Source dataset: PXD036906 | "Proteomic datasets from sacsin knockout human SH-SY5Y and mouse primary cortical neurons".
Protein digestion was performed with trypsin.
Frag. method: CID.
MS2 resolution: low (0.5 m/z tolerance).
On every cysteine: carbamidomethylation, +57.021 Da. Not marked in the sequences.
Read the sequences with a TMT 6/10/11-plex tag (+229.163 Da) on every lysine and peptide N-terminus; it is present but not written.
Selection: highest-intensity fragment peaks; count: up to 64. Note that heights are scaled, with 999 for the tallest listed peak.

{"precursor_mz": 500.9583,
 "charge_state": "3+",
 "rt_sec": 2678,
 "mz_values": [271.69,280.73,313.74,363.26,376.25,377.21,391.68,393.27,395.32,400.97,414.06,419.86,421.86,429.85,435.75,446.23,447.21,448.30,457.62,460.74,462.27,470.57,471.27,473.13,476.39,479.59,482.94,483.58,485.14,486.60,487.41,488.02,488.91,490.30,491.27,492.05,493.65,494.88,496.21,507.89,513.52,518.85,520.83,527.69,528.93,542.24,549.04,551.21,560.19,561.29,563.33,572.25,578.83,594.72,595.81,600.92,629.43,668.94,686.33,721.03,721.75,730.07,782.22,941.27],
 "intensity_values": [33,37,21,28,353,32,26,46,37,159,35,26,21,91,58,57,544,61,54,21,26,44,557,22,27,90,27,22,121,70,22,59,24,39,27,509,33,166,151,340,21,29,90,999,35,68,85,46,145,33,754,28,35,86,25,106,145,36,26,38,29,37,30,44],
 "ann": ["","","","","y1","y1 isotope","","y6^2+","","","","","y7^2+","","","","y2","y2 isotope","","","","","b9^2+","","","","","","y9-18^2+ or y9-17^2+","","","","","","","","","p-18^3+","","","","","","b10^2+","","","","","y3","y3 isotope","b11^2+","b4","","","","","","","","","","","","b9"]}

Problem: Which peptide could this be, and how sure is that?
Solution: MGPGSGPGALAK - very strong

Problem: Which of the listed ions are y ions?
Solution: y1, y2, y3, y6 and y7.

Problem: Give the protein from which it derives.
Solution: Protein bassoon (Bsn, O88737), residues 418 to 429.

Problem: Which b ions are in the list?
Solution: b4, b9, b10 and b11.

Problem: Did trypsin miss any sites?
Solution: No, none.